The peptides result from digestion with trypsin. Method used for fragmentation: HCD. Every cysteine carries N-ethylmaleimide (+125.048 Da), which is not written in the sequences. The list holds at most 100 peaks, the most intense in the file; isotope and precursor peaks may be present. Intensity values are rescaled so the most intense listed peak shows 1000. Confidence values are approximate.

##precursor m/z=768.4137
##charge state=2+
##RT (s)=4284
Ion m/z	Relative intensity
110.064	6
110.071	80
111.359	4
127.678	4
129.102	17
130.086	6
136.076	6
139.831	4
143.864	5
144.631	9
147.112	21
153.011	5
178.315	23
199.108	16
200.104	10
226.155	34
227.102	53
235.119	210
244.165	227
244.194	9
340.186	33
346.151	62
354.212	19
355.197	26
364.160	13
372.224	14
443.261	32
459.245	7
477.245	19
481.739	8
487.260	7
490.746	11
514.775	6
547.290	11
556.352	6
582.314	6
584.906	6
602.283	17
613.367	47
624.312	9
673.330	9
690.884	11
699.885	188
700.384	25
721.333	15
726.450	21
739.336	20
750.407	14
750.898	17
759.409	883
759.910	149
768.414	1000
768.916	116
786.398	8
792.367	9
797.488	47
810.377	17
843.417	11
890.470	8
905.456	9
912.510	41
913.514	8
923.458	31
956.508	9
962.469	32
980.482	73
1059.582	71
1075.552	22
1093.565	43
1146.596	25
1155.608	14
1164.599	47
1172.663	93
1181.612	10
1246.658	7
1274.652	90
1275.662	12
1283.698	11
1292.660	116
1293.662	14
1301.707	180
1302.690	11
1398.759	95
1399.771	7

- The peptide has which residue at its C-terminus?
  Lysine (K)

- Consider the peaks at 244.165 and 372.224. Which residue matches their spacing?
  Spacing 128.059 -> glutamine (Q), residue mass 128.059.

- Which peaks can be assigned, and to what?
  768.414 (precursor++); 759.409 (precursor-H2O++); 244.165 (y2+); 235.119 (b2+); 699.885 (y13++); 1301.707 (y12+); 759.910 (precursor-H2O++ 13C); 1292.660 (b12+); 768.916 (precursor++ 13C); 1398.759 (y13+); 1172.663 (y11+); 1274.652 (b12-H2O+); 110.071 (immonium H); 980.482 (b9+); 1059.582 (y10+); 346.151 (b3-H2O+); 227.102 (internal PE); 613.367 (y6+); 797.488 (y8+); 1164.599 (b11+); 1093.565 (b10+); 912.510 (y9+); 226.155 (y2-H2O+); 340.186 (internal PEL); 443.261 (y4+); 962.469 (b9-H2O+); 923.458 (b8+); 355.197 (y3-NH3+); 1146.596 (b11-H2O+); 700.384 (y13++ 13C); 1075.552 (b10-H2O+); 147.112 (y1+); 726.450 (y7+); 739.336 (b6+); 477.245 (b4+); 354.212 (y3-H2O+); 810.377 (b7+); 129.102 (y1-H2O+); 602.283 (internal PELFD); 199.108 (internal PE-CO); 721.333 (b6-H2O+); 372.224 (y3+); 1293.662 (b12+ 13C); 364.160 (b3+); 1275.662 (b12-H2O+ 13C); 690.884 (y13-H2O++); 1283.698 (y12-H2O+); 490.746 (b9++); 547.290 (b10++); 200.104 (internal AQ); 624.312 (b5+); 905.456 (b8-H2O+); 792.367 (b7-H2O+); 913.514 (y9+ 13C); 481.739 (b9-H2O++); 1399.771 (y13+ 13C); 130.086 (y1-NH3+)

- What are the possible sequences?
  HPELFDALGIAQPK, probability 99%

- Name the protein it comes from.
  26S proteasome regulatory subunit 8 homolog (FGENESH: predicted gene_3.392, A0A0K3CC06, Rhodotorula toruloides), residues 173 to 186; number of other genes with the same peptide: 3.

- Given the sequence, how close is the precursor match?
  The m/z calculates to 768.4145, so the error is -1.0 ppm.

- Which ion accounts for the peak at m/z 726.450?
  m/z 726.450: y7+, the last 7 residues (LGIAQPK), charge 1+.